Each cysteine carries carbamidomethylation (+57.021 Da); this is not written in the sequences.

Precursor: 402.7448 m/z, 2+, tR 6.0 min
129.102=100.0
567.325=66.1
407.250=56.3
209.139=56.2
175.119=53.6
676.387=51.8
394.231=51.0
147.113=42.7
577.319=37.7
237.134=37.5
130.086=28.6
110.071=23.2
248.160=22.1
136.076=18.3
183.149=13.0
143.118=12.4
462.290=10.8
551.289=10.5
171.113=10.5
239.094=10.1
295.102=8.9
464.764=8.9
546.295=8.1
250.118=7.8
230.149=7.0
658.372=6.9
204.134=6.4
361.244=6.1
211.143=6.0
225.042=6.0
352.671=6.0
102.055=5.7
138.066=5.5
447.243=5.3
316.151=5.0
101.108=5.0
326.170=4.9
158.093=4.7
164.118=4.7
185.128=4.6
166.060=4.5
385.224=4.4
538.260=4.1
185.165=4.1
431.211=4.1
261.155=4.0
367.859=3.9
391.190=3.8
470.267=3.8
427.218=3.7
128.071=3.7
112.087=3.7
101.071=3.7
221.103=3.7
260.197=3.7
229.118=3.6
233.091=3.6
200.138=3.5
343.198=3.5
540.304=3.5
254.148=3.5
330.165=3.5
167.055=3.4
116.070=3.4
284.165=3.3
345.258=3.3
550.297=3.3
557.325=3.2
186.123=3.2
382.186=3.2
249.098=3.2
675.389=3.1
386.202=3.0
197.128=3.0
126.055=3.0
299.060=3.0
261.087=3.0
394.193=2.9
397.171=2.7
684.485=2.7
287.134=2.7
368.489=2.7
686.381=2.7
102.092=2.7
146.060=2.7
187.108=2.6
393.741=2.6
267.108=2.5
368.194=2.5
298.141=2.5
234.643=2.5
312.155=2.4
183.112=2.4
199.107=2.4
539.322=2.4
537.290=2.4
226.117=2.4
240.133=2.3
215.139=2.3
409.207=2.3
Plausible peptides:
1) KVDTLTK [confident, 99%]
PTMs: none
Molecular formula: C35H65N9O12
Calculated monoisotopic mass: 803.4753 Da
Share of listed intensity explained: 41%
Bond coverage: 6 of 6
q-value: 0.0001
Precursor neutral mass: 803.475 Da
Order not fixed by the main ion series: none
Ions assigned:
a1	101.108
y1-H2O	129.102
y1-NH3	130.086
y1	147.113
b2-NH3	211.143
y2-H2O	230.149
y2	248.160
internal-VDT-H2O	298.141
internal-DTL-H2O	312.155
internal-VDT	316.151
b3-NH3	326.170
internal-DTL	330.165
b3	343.198
y3	361.244
parent-H2O++	393.741
parent-NH3++	394.231
b4-NH3	427.218
internal-DTLT	431.211
y4	462.290
b5-H2O	539.322
b5-NH3	540.304
b5	557.325
y5	577.319
b6	658.372
y6	676.387

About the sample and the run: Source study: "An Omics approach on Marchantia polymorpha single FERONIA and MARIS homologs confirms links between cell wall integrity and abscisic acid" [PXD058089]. The biological material was derived from Marchantia polymorpha. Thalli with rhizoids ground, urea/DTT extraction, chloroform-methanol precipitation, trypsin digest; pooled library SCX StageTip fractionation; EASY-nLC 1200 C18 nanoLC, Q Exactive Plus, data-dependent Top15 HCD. Sample conditions: run type: fraction series; material: thallus with rhizoids; pooled conditions: Tak-1, Tak-2, Mpfer-1, Mpmri-1; extract: strong cation exchange fractionation; fraction: SCX fraction 8. Protease: trypsin. Mass spectrometer: Q Exactive Plus. Fragmentation method: HCD.